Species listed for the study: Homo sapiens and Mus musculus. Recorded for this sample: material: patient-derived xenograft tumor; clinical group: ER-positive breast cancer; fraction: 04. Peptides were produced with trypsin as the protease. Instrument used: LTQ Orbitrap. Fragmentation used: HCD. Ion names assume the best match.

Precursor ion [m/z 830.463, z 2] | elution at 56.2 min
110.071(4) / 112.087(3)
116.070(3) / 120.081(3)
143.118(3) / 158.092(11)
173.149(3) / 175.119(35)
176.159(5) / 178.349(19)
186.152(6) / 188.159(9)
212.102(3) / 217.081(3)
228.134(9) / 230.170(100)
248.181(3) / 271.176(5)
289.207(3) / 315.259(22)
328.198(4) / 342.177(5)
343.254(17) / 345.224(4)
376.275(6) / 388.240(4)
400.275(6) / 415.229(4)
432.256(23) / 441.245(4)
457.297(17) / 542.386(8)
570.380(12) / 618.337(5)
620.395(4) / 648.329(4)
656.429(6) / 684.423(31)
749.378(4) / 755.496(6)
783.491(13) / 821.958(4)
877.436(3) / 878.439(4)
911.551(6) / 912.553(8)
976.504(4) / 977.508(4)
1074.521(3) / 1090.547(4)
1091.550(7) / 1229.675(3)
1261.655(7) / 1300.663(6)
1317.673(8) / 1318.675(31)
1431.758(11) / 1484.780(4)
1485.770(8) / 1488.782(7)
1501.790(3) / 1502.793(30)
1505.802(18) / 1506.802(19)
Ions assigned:
- 175.119: y1
- 345.224: y3
- 432.256: y4
- 648.329: y6
- 749.378: y7
- 877.436: y8
- 976.504: y9
- 1090.547: y10
- 1317.673: y13
- 343.254: b1
- 400.275: b2
- 457.297: b3
- 570.380: b4
- 684.423: b5
- 783.491: b6
- 911.551: b7
- 158.092: y1-NH3
- 271.176: y2-NH3
- 328.198: y3-NH3
- 415.229: y4-NH3
- 315.259: a1
- 542.386: a4
- 656.429: a5
- 755.496: a6
- 821.958: prec-NH3 2+
- 228.134: internal GGL
- 342.177: internal NVQ
- 112.087: imm R-NH3
- 230.170: cleaved tag
- 977.508: y9 isotope
Match: (+229.16)-IGGLNVQTSESGLR
Confidence: confident, 99%
PTMs: a TMT 6/10/11-plex tag on the N-terminus
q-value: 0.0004
Observed mass: 1658.911 Da
Order not fixed by the main ion series: S9-E10, G12-L13